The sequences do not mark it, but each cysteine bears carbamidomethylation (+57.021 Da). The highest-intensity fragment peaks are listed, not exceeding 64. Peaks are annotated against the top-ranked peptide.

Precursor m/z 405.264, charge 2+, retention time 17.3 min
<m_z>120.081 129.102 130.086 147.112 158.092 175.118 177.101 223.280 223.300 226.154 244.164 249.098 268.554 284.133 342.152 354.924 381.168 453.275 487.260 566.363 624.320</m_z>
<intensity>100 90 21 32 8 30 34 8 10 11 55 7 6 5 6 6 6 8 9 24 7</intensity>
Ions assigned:
- y1 +K, 147.112
- y2 +P, 244.164
- b2 +KP, 226.154
- b5 +ILN, 566.363
- y1-H2O, 129.102
- y1-NH3, 130.086
Best hit: KPILNPK (prob. 65%) or GGIKPIPK (prob. 15%)
Different peptides fit this precursor.
Measured neutral mass: 808.513 Da

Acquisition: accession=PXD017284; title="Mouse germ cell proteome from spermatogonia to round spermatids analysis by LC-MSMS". The analysed material came from Mus musculus. Sample details: material: male germ cells; fraction: fraction 5. The protease here was trypsin. MS/MS on Q Exactive HF, fragmentation by HCD.